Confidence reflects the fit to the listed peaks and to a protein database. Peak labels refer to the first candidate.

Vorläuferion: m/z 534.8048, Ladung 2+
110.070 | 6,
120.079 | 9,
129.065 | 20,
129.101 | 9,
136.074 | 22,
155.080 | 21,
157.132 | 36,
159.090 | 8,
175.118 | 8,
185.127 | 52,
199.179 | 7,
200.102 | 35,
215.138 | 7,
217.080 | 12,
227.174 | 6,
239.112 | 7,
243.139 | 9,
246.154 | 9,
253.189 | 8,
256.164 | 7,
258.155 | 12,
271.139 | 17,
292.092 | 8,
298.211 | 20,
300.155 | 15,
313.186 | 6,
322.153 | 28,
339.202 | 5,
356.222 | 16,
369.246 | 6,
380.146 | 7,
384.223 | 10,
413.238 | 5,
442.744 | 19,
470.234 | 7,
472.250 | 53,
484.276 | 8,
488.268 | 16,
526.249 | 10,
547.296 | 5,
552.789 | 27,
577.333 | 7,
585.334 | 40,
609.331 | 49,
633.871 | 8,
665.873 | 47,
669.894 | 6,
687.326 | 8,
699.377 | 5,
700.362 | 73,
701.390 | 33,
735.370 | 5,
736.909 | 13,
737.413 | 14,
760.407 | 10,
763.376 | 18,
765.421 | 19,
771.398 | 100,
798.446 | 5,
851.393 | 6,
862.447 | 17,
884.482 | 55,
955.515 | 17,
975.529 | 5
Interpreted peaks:
175.12  y(1) +R
246.15  y(2) +A
472.25  y(4) +PE
585.33  y(5) +L
700.36  y(6) +D
771.40  y(7) +A
884.48  y(8) +I
442.74  y(8)++
955.52  y(9) +A
185.13  b(2) +LA
298.21  b(3) +I
369.25  b(4) +A
484.28  b(5) +D
157.13  a(2)
256.16  int. AIA
300.16  int. IAD
413.24  int. IADL
Proposed sequence: LAIADLPEAR - 99%
Calculated monoisotopic mass: 1067.5975 Da
Precursor mass error: -2.3 ppm
Share of listed intensity explained: 45%
Bonds covered: 8 of 9
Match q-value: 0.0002
Measured neutral mass: 1067.595 Da
Order taken from the database: P7-E8

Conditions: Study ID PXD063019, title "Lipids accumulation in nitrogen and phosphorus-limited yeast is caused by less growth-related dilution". Species in the dataset: Yarrowia lipolytica and Rhodotorula toruloides. Sample conditions: strain: IFO0880; material: cells; method: label-free data-dependent acquisition, Orbitrap Fusion Lumos. The sample was digested using trypsin. The fragmentation method was HCD.